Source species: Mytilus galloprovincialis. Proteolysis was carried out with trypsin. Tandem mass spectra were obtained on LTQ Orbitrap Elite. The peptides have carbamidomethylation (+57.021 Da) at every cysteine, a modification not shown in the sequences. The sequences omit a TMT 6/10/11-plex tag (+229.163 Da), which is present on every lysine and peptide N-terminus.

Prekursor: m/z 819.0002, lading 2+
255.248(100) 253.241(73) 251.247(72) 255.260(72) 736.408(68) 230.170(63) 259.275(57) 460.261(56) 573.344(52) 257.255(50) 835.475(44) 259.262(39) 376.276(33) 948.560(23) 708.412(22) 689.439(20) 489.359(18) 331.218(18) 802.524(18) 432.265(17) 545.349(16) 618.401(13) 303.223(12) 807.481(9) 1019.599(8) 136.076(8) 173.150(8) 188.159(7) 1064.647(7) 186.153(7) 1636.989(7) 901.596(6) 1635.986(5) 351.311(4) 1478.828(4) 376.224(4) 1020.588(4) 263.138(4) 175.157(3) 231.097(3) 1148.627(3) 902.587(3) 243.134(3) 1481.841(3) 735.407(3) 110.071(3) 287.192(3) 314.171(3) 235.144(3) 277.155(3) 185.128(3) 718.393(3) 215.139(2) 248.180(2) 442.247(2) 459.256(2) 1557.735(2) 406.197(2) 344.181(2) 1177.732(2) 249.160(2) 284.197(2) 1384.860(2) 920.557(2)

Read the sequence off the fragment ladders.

In neutral form, the 2+ precursor at m/z 819.0002 has a mass of 1635.986 Da.

Stepping through the y ions from the C-terminus, beginning from water plus a proton (19.018):
y1 376.276: +357.258 = K(+229.16)
y2 489.359: +113.083 = L/I
y3 618.401: +129.042 = E
y4 689.439: +71.038 = A
y5 802.524: +113.085 = L/I
y6 901.596: +99.072 = V
y7 1064.647: +163.051 = Y
y8 1177.732: +113.085 = L/I
From the end of the y ladder to the whole peptide (MH+): 459.26 = a mass that would fit E + T, or M + V, after taking off the terminal +229.16

b series, reading in from the N-terminus, initial value a proton (1.007):
b1 331.218: +330.211 = T with the terminal +229.16
b2 460.261: +129.043 = E
b3 573.344: +113.083 = L/I
b4 736.408: +163.064 = Y
b5 835.475: +99.067 = V
b6 948.560: +113.085 = L/I
b7 1019.599: +71.039 = A
The gap from the last b ion to the whole peptide (MH+, less water) is 599.38, which corresponds to an unresolved gap

The spectrum matches TELYVIAEIK, whose calculated mass is 1635.985 Da. The steps do not tell L from I, so the letters chosen there are not shown by the ladders.

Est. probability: 99%
Ion assignments: 736.408: b4; 230.170: cleaved tag; 460.261: b2; 573.344: b3; 835.475: b5; 376.276: y1; 948.560: b6; 708.412: a4; 689.439: y4; 489.359: y2; 331.218: b1; 802.524: y5; 432.265: a2; 545.349: a3; 618.401: y3; 303.223: a1; 807.481: a5; 1019.599: b7; 136.076: Y immonium; 1064.647: y7; 1636.989: parent; 901.596: y6; 376.224: internal LYV; 263.138: internal YV; 243.134: internal EL; 314.171: internal IAE; 235.144: internal YV-CO; 277.155: internal LY; 185.128: internal IA; 718.393: b4-H2O; 215.139: internal EL-CO; 442.247: b2-H2O; 406.197: internal ELY; 1177.732: y8; 249.160: internal LY-CO; 284.197: internal VIA